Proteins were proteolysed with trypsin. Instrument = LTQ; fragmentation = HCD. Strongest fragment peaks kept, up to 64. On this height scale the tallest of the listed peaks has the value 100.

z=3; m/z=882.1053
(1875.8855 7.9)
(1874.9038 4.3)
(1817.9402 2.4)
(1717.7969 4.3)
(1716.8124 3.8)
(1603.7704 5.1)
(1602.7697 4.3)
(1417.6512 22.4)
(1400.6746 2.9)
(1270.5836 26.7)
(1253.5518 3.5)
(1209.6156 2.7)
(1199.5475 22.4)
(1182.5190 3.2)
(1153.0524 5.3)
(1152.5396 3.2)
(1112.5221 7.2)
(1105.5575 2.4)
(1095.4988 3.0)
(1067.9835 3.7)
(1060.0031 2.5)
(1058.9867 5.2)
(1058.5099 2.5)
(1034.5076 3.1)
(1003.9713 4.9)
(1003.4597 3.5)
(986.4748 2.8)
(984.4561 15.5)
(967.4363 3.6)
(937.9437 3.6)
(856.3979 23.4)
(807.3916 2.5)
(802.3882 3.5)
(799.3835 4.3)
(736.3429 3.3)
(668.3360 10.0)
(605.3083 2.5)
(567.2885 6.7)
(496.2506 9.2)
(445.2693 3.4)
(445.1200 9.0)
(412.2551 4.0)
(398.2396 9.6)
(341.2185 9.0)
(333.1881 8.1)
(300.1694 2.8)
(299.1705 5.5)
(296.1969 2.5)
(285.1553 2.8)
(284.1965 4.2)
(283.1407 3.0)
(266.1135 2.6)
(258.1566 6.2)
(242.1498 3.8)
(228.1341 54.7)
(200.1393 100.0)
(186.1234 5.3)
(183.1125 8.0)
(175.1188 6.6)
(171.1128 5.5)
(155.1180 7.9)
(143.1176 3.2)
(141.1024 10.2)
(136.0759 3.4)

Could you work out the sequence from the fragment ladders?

Converting the precursor at m/z 882.1053 (3+) to neutral mass gives 2643.294 Da.

y ions, from the C-terminus, starting at water plus a proton (19.018):
y1 175.1188: +156.1010 = R
y3 333.1881: +158.0693 = a gap that fits A + S, or G + T (order open)
y4 496.2506: +163.0625 = Y
y5 567.2885: +71.0379 = A
y6 668.3360: +101.0475 = T
y7 799.3835: +131.0475 = M
y8 856.3979: +57.0144 = G
y9 984.4561: +128.0582 = Q
y10 1112.5221: +128.0660 = Q
y11 1199.5475: +87.0254 = S
y12 1270.5836: +71.0361 = A
y13 1417.6512: +147.0676 = F
y14 1602.7697: +185.1185 = K(+57.02)
y15 1716.8124: +114.0427 = N
Remaining mass between the last y ion and MH+: 927.49 = a gap that this step does not resolve

b ions in order from the N-terminus, measured from a proton (1.007):
b2 228.1341: +227.1268 = a gap that fits A + R, or L/I + N, or Q + V (order open)
b3 341.2185: +113.0844 = L/I
b4 398.2396: +57.0211 = G

Given the precursor mass, the b ion at 398.2396 and the y ion at 1716.8124 break bonds that are 530.26 apart: a gap that this step does not resolve

From these steps alone: {227.1268}LG{530.26}NK[Carbamidomethyl]FASQQGMTAY{158.0693}R. Any L could be I.

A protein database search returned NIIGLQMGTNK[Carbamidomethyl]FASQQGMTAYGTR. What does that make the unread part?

- NI: calculated 227.127, observed 227.1268
- LQMGT: calculated 530.252, observed 530.26
- GT: calculated 158.069, observed 158.0693
Its calculated mass is 2643.290 Da, and the precursor gives 2643.294.

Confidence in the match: good
Identified fragments: imm Y 136.0759, internal IG-CO 143.1176, internal IG 171.1128, y1 175.1188, a2 200.1393, b2 228.1341, internal LQ 242.1498, y2-H2O 258.1566, internal IIG 284.1965, internal GLQ 299.1705, y3 333.1881, b3 341.2185, b4 398.2396, internal IGLQ 412.2551, y4 496.2506, y5 567.2885, y6 668.3360, y7 799.3835, y8 856.3979, y17++ 937.9437, y9-NH3 967.4363, y9 984.4561, y18++ 1003.4597, y19-NH3++ 1058.9867, y10 1112.5221, y21++ 1152.5396, y11-NH3 1182.5190, y11 1199.5475, y12-NH3 1253.5518, y12 1270.5836, y13 1417.6512, y14 1602.7697, y14 isotope 1603.7704, y15 1716.8124